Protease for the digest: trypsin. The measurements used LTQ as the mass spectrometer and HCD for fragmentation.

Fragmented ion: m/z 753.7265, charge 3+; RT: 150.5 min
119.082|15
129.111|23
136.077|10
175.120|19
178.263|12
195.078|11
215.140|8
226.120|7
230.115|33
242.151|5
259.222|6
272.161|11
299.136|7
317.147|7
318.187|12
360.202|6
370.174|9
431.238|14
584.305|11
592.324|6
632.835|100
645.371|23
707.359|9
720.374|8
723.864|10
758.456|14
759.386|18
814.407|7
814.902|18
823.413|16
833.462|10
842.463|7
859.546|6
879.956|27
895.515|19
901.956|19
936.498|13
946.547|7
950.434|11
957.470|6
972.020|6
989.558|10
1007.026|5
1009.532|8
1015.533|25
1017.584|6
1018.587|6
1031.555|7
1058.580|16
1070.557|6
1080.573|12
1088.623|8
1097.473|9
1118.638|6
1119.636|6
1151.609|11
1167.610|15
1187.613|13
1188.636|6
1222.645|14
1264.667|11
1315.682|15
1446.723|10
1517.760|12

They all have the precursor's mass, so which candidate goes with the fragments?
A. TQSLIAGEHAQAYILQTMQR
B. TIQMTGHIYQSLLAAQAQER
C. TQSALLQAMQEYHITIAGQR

Answer C: TQSALLQAMQEYHITIAGQR. Number of matched b and y ions: 6 for A, 2 for B and 20 for C.

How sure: 99%
What each peak is: 175.120 [y1], 360.202 [y3], 431.238 [y4], 645.371 [y6], 758.456 [y7], 895.515 [y8], 1058.580 [y9], 1187.613 [y10], 1315.682 [y11], 1446.723 [y12], 723.864 [y12^2+], 1517.760 [y13], 759.386 [y13^2+], 823.413 [y14^2+], 879.956 [y15^2+], 936.498 [y16^2+], 972.020 [y17^2+], 1015.533 [y18^2+], 230.115 [b2], 317.147 [b3], 814.407 [y14-18^2+], 814.902 [y14-17^2+], 1007.026 [y18-17^2+], 1070.557 [y19-18^2+], 299.136 [b3-18], 370.174 [b4-18], 215.140 [int IT], 242.151 [int LQ], 272.161 [int SAL], 136.077 [immonium Y]